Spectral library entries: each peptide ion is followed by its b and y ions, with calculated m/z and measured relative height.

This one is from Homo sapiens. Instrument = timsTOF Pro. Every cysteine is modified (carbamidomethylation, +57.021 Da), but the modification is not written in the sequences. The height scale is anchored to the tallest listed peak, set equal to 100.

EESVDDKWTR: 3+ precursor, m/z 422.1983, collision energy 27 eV
- 259.092  34 "b2"
- 276.167  22 "y2"
- 410.701  50 "y6^2"
- 460.235  55 "y7^2"
- 462.246  100 "y3"
- 503.751  46 "y8^2"
- 568.273  44 "y9^2"
- 590.341  65 "y4"
- 705.368  34 "y5"
- 820.395  72 "y6"
- 919.463  23 "y7"

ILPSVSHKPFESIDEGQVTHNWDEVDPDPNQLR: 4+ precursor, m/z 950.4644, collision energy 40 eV
- 420.222  75 "y7^2"
- 530.305  59 "y4"
- 627.357  56 "y5"
- 742.384  82 "y6"
- 839.437  86 "y7"
- 840.436  100 "b15^2"
- 954.464  71 "y8"
- 1053.532  60 "y9"
- 1101.563  87 "b20^2"
- 1239.070  55 "y21^2"

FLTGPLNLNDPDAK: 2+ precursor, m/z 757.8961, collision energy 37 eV
- 261.160  69 "b2"
- 362.207  95 "b3"
- 419.229  100 "b4"
- 430.230  84 "y4"
- 545.257  88 "y5"
- 659.299  58 "y6"
- 743.409  61 "b7"
- 772.384  60 "y7"
- 886.427  59 "y8"
- 999.511  85 "y9"
- 1085.563  61 "b10"
- 1096.563  39 "y10"
- 1153.585  53 "y11"
- 1254.632  52 "y12"

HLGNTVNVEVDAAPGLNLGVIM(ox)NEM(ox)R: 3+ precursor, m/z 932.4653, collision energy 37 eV
- 482.746  62 "b9^2"
- 547.770  93 "y9^2"
- 565.240  59 "y4"
- 589.794  84 "b11^2"
- 622.331  51 "b6"
- 625.312  100 "b12^2"
- 660.831  70 "b13^2"
- 661.334  80 "y11^2"
- 712.275  38 "y5"
- 738.371  48 "y13^2"
- 825.359  91 "y6"
- 835.442  72 "b8"
- 924.428  29 "y7"
- 964.485  89 "b9"
- 981.449  40 "y8"
- 1320.654  51 "b13"
- 1321.660  33 "y11"

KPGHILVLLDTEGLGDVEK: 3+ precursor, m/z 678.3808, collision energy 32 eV
- 210.621  89 "b4^2"
- 276.155  4 "y2"
- 283.176  11 "b3"
- 373.240  58 "b7^2"
- 375.224  46 "y3"
- 420.235  47 "b4"
- 429.782  56 "b8^2"
- 486.324  38 "b9^2"
- 490.251  58 "y4"
- 533.319  22 "b5"
- 543.837  4 "b10^2"
- 547.272  73 "y5"
- 594.361  31 "b11^2"
- 646.404  44 "b6"
- 658.882  31 "b12^2"
- 660.356  20 "y6"
- 717.378  100 "y7"
- 743.935  44 "b14^2"
- 745.472  41 "b7"
- 750.911  44 "y14^2"
- 807.453  24 "y15^2"
- 829.959  47 "b16^2"
- 846.420  42 "y8"
- 858.556  75 "b8"
- 947.468  39 "y9"
- 971.640  35 "b9"
- 1062.495  41 "y10"
- 1086.667  29 "b10"
- 1175.579  24 "y11"
- 1187.715  26 "b11"

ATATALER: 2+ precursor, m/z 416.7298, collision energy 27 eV
- 416.214  100 "b5"
- 488.283  65 "y4"
- 589.330  71 "y5"
- 660.367  29 "y6"
- 761.415  23 "y7"

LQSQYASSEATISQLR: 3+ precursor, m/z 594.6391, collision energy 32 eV
- 329.182  39 "b3"
- 416.262  49 "y3"
- 457.241  29 "b4"
- 503.294  75 "y4"
- 616.378  40 "y5"
- 620.304  74 "b5"
- 691.341  31 "b6"
- 717.425  100 "y6"
- 788.462  51 "y7"
- 865.405  42 "b8"
- 917.505  27 "y8"
- 1004.537  33 "y9"

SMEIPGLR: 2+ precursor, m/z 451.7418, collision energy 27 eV
- 288.203  32 "y2"
- 348.122  21 "b3"
- 442.277  47 "y4"
- 461.206  23 "b4"
- 555.361  61 "y5"
- 684.404  100 "y6"

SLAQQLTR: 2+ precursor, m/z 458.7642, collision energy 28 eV
- 389.251  57 "y3"
- 517.309  36 "y4"
- 641.362  70 "b6"
- 645.368  100 "y5"
- 716.405  80 "y6"
- 742.409  40 "b7"
- 829.489  37 "y7"